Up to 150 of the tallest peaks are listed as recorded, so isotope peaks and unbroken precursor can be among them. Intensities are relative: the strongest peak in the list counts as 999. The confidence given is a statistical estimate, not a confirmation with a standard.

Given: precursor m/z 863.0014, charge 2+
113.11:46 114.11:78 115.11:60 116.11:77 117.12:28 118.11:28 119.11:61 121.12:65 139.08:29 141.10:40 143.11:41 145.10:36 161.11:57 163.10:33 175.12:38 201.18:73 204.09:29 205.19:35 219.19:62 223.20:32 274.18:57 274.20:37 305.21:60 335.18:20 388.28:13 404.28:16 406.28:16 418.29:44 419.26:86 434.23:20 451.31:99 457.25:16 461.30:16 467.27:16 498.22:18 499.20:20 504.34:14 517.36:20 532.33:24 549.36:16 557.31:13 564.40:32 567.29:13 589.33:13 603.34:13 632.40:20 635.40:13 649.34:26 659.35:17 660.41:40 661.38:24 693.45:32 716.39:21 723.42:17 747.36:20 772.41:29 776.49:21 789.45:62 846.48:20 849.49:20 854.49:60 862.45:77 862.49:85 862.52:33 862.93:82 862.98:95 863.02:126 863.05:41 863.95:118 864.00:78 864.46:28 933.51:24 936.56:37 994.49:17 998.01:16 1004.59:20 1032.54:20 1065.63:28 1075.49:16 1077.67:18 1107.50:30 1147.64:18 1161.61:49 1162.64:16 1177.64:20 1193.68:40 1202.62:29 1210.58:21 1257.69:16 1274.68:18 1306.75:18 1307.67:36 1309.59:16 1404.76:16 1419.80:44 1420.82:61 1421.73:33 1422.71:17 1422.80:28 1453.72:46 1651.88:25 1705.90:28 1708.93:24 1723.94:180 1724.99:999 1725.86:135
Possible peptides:
#1 [iTRAQ8plex]-NLQEGSVELK[iTRAQ8plex] (prob. 99%)
Calculated monoisotopic mass: 1723.9930 Da
Backbone bonds with an ion: 8 of 9
Organism: Arachis hypogaea
Residues the ladder does not order: G5-S6
Matched peaks: reporter ion (113.11); reporter ion (114.11); reporter ion (115.11); reporter ion (116.11); reporter ion (117.12); reporter ion (118.11); reporter ion (119.11); reporter ion (121.12); b1 (419.26); y1 (451.31); a2 (504.34); b2 (532.33); y2 (564.40); a3 (632.40); b3 (660.41); y3 (693.45); b4-NH3 (772.41); b4 (789.45); precursor-NH3(2+) (854.49); b6 (933.51); y6 (936.56); b7 (1032.54); y7 (1065.63); b8 (1161.61); y8 (1193.68); b9 (1274.68); y9 (1306.75)

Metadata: The specimen is from Arachis hypogaea. The sample: run type: fraction series; material: shell; extract: high-pH reversed-phase peptide fraction; itraq channels: mixed treatment conditions. Enzyme: trypsin. Mass spectrometer used: TripleTOF 5600.